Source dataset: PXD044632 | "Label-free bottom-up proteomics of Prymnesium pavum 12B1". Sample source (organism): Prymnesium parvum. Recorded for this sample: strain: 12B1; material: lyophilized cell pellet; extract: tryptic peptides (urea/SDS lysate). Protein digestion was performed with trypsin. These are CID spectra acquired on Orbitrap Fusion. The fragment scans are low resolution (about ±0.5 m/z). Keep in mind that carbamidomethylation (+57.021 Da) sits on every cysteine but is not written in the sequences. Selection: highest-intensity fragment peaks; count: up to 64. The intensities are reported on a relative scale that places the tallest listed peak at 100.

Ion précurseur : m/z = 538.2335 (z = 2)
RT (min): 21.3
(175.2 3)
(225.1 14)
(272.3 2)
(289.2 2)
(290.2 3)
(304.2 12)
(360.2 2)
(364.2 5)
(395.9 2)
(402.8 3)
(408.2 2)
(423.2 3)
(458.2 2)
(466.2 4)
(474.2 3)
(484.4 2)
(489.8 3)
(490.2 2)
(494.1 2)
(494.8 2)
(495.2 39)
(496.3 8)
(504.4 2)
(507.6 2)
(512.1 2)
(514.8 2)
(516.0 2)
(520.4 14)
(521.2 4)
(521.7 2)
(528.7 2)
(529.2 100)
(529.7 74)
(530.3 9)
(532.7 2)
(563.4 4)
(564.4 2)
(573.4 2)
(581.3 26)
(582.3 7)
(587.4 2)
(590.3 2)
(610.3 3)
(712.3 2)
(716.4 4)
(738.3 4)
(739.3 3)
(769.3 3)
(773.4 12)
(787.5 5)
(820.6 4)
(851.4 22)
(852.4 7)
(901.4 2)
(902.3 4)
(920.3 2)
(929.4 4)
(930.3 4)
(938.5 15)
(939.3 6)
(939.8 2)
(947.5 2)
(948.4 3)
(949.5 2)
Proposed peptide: HSLQDMGCK, 0.99
PTMs: only the fixed ones; Formula: C42H70N14O15S2; Calculated monoisotopic mass: 1074.4586 Da; Precursor error: -5.8 ppm; Protein: Inosine-5'-monophosphate dehydrogenase (AB1Y20_001131, A0AB34KB32); Species: Prymnesium parvum; Measured neutral mass: 1074.452 Da; Residues the ladder does not order: none
Peak annotations: 225.1 (b2) | 289.2 (y2-H2O) | 290.2 (y2-NH3) | 364.2 (y3) | 495.2 (y4) | 496.3 (y4 isotope) | 529.2 (prec-H2O++) | 581.3 (b5) | 582.3 (b5 isotope) | 610.3 (y5) | 712.3 (b6) | 738.3 (y6) | 769.3 (b7) | 851.4 (y7) | 852.4 (y7 isotope) | 929.4 (b8) | 938.5 (y8) | 939.3 (y8 isotope)